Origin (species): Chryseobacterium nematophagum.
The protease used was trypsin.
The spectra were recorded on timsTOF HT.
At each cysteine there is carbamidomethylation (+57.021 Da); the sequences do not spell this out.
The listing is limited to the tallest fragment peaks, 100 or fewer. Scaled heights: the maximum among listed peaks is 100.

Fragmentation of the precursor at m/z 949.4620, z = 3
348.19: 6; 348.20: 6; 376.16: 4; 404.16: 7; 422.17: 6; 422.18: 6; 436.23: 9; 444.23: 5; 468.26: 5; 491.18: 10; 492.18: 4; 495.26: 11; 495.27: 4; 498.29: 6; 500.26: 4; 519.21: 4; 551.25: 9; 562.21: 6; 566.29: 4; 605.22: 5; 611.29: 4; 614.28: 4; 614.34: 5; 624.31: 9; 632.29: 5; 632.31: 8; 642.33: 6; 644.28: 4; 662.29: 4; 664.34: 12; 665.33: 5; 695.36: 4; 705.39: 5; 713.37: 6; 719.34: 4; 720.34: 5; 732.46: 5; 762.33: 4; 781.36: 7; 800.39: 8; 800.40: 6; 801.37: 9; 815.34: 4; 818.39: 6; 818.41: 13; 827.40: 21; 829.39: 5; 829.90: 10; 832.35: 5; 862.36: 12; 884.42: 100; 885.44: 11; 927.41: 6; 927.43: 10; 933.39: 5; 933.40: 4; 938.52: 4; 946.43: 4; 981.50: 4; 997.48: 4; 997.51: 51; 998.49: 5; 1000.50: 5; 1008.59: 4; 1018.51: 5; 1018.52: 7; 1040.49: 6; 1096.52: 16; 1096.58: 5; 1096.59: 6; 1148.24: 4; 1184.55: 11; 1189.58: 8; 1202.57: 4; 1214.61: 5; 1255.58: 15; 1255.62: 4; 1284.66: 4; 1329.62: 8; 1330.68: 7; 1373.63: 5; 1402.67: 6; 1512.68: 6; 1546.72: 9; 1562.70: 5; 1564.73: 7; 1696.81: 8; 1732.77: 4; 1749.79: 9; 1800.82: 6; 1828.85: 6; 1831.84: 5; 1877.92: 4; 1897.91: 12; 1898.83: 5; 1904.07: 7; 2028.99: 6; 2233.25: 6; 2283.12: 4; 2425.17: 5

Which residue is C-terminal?
It is arginine (R).

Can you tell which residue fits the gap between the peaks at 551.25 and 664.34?
Gap: 113.09 | Match: leucine or isoleucine (L/I) | Residue mass: 113.08

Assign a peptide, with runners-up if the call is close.
GNSYPLSVTVGNPDYDAVIGYIDFNR, secure

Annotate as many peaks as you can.
404.16 b4-H2O
422.17 b4
436.23 y3
498.29 internal-PLSVT
519.21 b5
551.25 y4
562.21 internal-PDYDA
614.28 b6-H2O
632.31 b6
664.34 y5
719.34 b7
800.40 b8-H2O
801.37 b8-NH3
818.41 b8
827.40 y6
829.39 y14^2+
884.42 y7
997.51 y8
1000.50 b10-H2O
1018.52 b10
1096.58 y9
1189.58 b12
1329.62 y24-NH3^2+
1546.72 b15-H2O
1564.73 b15
1732.77 b17-H2O
1828.85 y16
1831.84 b18-H2O
2028.99 y18
2425.17 y22
Likely also present: SLFFFASGINTTSYDAR, 2+, precursor 948.96. Ions: b3 348.19, b4 495.26, b5 642.33, b6 713.37, y8 927.41, y9 1040.49, y11 1184.55